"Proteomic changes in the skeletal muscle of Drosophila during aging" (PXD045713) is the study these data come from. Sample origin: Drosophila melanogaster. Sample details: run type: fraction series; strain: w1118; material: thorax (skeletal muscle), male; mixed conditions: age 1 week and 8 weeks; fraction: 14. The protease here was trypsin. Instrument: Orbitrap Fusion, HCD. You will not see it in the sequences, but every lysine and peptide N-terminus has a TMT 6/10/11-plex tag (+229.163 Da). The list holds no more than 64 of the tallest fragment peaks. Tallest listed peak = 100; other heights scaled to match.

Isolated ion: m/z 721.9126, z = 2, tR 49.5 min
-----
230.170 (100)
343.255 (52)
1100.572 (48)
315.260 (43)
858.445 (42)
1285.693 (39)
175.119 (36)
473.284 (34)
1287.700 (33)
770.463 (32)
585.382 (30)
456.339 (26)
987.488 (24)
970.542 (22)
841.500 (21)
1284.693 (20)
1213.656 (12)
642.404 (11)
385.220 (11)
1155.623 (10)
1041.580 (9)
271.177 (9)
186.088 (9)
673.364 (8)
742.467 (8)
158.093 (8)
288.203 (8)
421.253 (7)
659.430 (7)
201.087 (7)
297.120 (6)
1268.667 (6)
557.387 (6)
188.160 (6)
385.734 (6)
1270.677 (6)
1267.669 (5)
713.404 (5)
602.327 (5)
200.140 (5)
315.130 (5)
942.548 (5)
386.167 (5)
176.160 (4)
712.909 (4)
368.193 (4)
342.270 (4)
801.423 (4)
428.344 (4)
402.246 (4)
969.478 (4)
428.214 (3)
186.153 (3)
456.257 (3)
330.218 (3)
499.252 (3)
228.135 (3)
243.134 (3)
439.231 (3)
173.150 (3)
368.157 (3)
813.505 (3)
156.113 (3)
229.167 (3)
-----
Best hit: ILEGQAEANLR
Certainty: confident, 99%
Other contenders: nothing close
Share of listed intensity explained: 79%; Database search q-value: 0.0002; Residues the ladder does not order: none
Ions assigned:
-----
230.170 (100) tag ion
343.255 (52) b1
1100.572 (48) y10
315.260 (43) a1
858.445 (42) y8
1285.693 (39) n/a
175.119 (36) y1
473.284 (34) y4
1287.700 (33) n/a
770.463 (32) b5
585.382 (30) b3
456.339 (26) b2
987.488 (24) y9
970.542 (22) b7
841.500 (21) b6
1284.693 (20) n/a
1213.656 (12) n/a
642.404 (11) b4
385.220 (11) y3-NH3
1155.623 (10) b9
1041.580 (9) b8
271.177 (9) y2-NH3
186.088 (9) GQ internal
673.364 (8) y6
742.467 (8) a5
158.093 (8) y1-NH3
288.203 (8) y2
421.253 (7) n/a
659.430 (7) n/a
201.087 (7) AE internal
297.120 (6) EGQ-H2O internal
1268.667 (6) n/a
557.387 (6) a3
188.160 (6) n/a
385.734 (6) n/a
1270.677 (6) n/a
1267.669 (5) n/a
713.404 (5) prec-NH3++
602.327 (5) y5
200.140 (5) NL-CO internal
315.130 (5) EGQ internal
942.548 (5) a7
386.167 (5) EGQA internal
176.160 (4) n/a
712.909 (4) prec-H2O++
368.193 (4) n/a
342.270 (4) n/a
801.423 (4) y7
428.344 (4) a2
402.246 (4) y3
969.478 (4) y9-H2O
428.214 (3) LEGQ internal
186.153 (3) n/a
456.257 (3) y4-NH3
330.218 (3) n/a
499.252 (3) n/a
228.135 (3) NL internal
243.134 (3) LE internal
439.231 (3) n/a
173.150 (3) n/a
368.157 (3) n/a
813.505 (3) a6
156.113 (3) n/a
229.167 (3) n/a
-----